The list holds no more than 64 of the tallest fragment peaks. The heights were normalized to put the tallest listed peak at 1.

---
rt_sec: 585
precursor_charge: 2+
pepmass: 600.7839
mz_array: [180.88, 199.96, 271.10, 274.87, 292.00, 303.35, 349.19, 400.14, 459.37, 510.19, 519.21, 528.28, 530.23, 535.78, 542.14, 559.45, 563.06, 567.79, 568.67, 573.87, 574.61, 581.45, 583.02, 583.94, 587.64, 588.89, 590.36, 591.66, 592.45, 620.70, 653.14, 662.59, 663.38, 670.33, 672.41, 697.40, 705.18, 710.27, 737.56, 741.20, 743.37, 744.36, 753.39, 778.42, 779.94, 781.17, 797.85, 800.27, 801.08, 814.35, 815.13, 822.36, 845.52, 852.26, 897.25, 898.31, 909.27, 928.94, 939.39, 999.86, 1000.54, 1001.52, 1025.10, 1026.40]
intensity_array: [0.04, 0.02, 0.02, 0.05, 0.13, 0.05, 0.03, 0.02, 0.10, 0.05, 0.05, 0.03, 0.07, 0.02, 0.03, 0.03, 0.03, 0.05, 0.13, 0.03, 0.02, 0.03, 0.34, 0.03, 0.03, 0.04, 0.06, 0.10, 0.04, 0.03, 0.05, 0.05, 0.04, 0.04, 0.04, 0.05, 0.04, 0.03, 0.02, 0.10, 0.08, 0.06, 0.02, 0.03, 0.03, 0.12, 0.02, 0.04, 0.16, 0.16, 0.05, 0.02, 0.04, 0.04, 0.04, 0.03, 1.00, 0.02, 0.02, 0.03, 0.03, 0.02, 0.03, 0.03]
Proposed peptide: YQGAAM(ox)TTVDK, near certain, 99%
Theoretical neutral mass: 1199.5492 Da | Precursor error: +3.3 ppm | Backbone bonds with an ion: 5 of 10 | Species: Trichococcus patagoniensis | Neutral mass: 1199.553 Da | Order taken from the database: Y1-Q2, M6-V9, D10-K11
Annotation:
909.27 y9
292.00 b2
781.17 y7
591.66 parent-H2O(2+)
274.87 b2-NH3
852.26 y8
710.27 y6
349.19 b3
822.36 b8-H2O
939.39 b9

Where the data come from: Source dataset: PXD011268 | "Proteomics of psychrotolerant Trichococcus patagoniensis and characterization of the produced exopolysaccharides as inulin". Organism(s): Trichococcus patagoniensis. The proteins had been digested by trypsin. Spectra from LTQ Orbitrap, fragmentation method CID. Fragment masses are of low resolution, good to about 0.5 m/z.